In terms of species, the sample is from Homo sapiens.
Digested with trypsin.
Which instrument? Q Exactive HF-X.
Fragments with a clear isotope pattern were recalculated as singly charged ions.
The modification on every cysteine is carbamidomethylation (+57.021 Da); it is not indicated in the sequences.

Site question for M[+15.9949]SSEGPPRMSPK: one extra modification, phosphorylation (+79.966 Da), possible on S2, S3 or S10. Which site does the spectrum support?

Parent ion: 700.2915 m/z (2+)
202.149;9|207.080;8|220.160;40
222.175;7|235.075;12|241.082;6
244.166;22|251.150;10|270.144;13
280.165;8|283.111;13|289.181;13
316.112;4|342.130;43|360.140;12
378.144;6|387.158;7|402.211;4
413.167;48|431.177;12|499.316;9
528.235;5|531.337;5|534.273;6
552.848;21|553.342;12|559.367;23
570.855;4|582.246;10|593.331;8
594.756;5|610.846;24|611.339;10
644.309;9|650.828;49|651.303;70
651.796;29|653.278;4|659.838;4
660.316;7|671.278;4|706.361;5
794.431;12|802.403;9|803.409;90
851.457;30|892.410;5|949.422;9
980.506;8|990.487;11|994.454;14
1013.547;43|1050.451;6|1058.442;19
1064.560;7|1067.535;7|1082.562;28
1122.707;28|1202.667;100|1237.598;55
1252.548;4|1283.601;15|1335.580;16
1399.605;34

The fragment evidence, y7 at 892.410 and y8 at 949.422, agrees with S10 but not with S3. The ions b2 at 235.075, y7 at 892.410 and y8 at 949.422 fit S10 and not S2. The modification is placed on S10, which gives M[+15.9949]SSEGPPRMS[+79.9663]PK.

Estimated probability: 99%
Fragment ions: y2 at 244.166 | y7 at 892.410 | y8 at 949.422 | y11 at 1252.548 | b2 at 235.075 | y7-H3PO4 at 794.431 | y8-H3PO4 at 851.457 | y9-H3PO4 at 980.506 | y10-H3PO4 at 1067.535 | y10-H3PO4^2 at 534.273 | b10-H3PO4 at 1058.442 | a2 at 207.080 | precursor-H3PO4^2 at 651.303